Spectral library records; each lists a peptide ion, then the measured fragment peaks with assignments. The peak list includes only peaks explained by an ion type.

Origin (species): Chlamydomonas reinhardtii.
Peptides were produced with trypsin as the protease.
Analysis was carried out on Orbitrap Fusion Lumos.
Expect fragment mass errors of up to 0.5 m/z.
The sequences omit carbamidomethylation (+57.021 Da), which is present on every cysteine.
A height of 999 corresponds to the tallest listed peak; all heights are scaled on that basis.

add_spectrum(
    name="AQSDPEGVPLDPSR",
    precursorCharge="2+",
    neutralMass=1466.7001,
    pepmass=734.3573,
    peakList={183.1: (187, "b2-NH3+"), 200.1: (309, "b2+"), 269.1: (150, "b3-H2O+"), 359.1: (999, "y3+"), 360.2: (135, "y3+ M+1"), 684.3: (714, "y6+"), 685.4: (405, "y6+ M+1"), 783.4: (127, "y7+"), 1066.4: (240, "y10+")}
)
Reliability: 99%

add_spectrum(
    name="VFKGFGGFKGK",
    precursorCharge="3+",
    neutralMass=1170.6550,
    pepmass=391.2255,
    peakList={120.1: (673, "F immonium"), 129.1: (999, "y1-H2O+"), 147.1: (60, "y1+"), 186.1: (23, "y2-H2O+"), 204.2: (132, "y2+"), 219.2: (89, "a2+"), 314.2: (23, "y3-H2O+"), 315.2: (32, "y3-NH3+"), 319.2: (81, "b6++"), 332.2: (125, "y3+"), 479.3: (36, "y4+"), 536.3: (33, "y5+"), 593.4: (113, "y6+"), 740.4: (52, "y7+"), 741.3: (24, "y7+ M+1"), 797.4: (253, "y8+"), 798.5: (132, "y8+ M+1")}
)
Reliability: 99%

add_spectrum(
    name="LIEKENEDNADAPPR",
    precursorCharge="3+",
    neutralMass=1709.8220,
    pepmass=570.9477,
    peakList={175.1: (175, "y1+"), 185.2: (61, "y3++"), 199.2: (594, "a2+"), 227.2: (119, "b2+"), 272.1: (90, "y2+"), 351.2: (108, "y3-H2O+"), 352.2: (323, "y3-NH3+"), 356.2: (74, "b3+"), 369.2: (628, "y3+"), 370.2: (102, "y3+ M+1"), 440.2: (999, "y4+"), 466.2: (55, "b4-H2O+"), 555.3: (595, "y5+"), 556.2: (196, "y5+ M+1"), 613.3: (182, "b5+"), 626.3: (216, "y6+"), 727.4: (52, "b6+"), 740.3: (137, "y7+"), 741.4: (58, "y7+ M+1"), 742.9: (54, "y13++"), 855.4: (71, "y8+"), 856.5: (94, "b7+"), 966.4: (55, "y9-H2O+"), 971.5: (91, "b8+"), 1098.6: (81, "y10+"), 1099.6: (58, "y10+ M+1"), 1227.6: (68, "y11+")}
)
Reliability: 99%

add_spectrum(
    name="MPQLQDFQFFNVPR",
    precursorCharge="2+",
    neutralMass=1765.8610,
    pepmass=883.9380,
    peakList={175.1: (460, "y1+"), 255.0: (254, "y2-NH3+"), 272.2: (530, "y2+"), 339.2: (461, "b3-H2O+"), 357.2: (686, "b3+"), 371.2: (484, "y3+"), 779.4: (517, "y6+"), 907.5: (292, "y7+"), 1054.6: (999, "y8+"), 1055.4: (339, "y8+ M+1"), 1169.6: (416, "y9+"), 1280.5: (275, "y10-NH3+"), 1297.6: (410, "y10+"), 1298.6: (378, "y10+ M+1"), 1410.7: (525, "y11+"), 1411.8: (530, "y11+ M+1")}
)
Reliability: 99%

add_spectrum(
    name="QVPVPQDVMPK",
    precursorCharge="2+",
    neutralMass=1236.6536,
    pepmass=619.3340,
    peakList={129.1: (128, "y1-H2O+"), 147.1: (81, "y1+"), 200.2: (960, "a2+"), 210.1: (124, "b2-H2O+"), 228.2: (304, "b2+"), 244.2: (275, "y2+"), 308.2: (122, "b3-NH3+"), 375.3: (172, "y3+"), 407.8: (290, "y7++"), 474.3: (101, "y4+"), 589.4: (93, "y5+"), 700.5: (65, "y6-NH3+"), 814.5: (999, "y7+"), 815.5: (357, "y7+ M+1"), 1010.7: (353, "y9+"), 1011.6: (280, "y9+ M+1")}
)
Reliability: 99%